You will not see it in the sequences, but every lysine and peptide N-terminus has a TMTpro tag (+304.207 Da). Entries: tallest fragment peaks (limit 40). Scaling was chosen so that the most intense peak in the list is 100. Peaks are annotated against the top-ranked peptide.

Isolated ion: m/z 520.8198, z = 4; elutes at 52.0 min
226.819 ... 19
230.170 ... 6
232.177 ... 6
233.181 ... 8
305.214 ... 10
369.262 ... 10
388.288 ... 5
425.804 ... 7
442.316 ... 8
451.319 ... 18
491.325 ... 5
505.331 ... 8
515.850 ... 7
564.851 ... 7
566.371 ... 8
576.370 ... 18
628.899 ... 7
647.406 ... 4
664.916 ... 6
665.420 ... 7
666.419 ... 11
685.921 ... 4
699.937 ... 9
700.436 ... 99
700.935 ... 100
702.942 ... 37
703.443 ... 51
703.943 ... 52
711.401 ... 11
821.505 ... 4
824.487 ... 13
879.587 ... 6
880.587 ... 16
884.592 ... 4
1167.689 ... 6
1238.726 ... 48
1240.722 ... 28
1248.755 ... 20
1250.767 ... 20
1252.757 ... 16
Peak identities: 451.32 is y1 +K, 442.32 is y2++ +K, 515.85 is y3++ +F, 566.37 is y4++ +T, 505.33 is b2 +TV, 576.37 is b3 +A, 647.41 is b4 +A, 305.21 is intact tag
Proposed peptides:
1. TVAAGSSATFKK: probable, 90%
Mods: only the fixed ones
Error: -0.4 ppm
Share of listed intensity explained: 11%
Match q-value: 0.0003
Taxon: Bdellovibrio bacteriovorus
Neutral mass: 2079.250 Da
Stretches of unproven order: T1-V2, G5-A8

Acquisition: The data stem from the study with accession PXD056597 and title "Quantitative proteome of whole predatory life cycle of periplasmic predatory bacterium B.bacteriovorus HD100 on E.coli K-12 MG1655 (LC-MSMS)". Sampled organism(s): Bdellovibrio bacteriovorus HD100. Recorded for this sample: strain: HD100 and K-12 MG1655; material: cell pellet; genotype: wild type; medium: Ca/HEPES buffer. Proteins were digested with trypsin. Instrument used: Orbitrap Fusion Lumos.